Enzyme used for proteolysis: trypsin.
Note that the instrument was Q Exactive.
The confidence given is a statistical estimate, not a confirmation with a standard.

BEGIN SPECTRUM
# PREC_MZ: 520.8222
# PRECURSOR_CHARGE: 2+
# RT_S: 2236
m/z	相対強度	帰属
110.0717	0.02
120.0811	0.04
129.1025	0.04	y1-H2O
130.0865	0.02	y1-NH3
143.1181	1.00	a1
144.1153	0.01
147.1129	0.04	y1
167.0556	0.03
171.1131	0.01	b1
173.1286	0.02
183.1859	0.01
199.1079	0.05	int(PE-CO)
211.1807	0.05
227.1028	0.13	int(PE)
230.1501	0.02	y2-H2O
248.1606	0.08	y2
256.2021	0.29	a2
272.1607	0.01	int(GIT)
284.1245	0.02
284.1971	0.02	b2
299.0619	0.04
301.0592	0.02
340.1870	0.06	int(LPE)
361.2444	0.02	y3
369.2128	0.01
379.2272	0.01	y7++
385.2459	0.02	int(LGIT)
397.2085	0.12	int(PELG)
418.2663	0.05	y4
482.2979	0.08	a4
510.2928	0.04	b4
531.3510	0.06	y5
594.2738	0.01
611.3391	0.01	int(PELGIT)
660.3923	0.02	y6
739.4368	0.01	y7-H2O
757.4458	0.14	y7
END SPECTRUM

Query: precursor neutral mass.
1039.630 Da, the result of (m/z minus 1.00728) times 2.

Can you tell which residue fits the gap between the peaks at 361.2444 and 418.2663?
Measured gap 57.0219 versus residue mass 57.0215: a match to glycine (G).

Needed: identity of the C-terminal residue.
K = lysine.

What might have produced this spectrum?
(+57.02)-ILPELGITK 90%

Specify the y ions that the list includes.
y1, y2, y3, y4, y5, y6 and y7.

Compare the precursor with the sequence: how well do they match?
The calculated m/z is 520.8211, so the error is +2.0 ppm.

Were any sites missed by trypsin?
Zero.

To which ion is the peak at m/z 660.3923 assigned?
That peak, m/z 660.3923, is y6: the last 6 residues (ELGITK), charge 1+.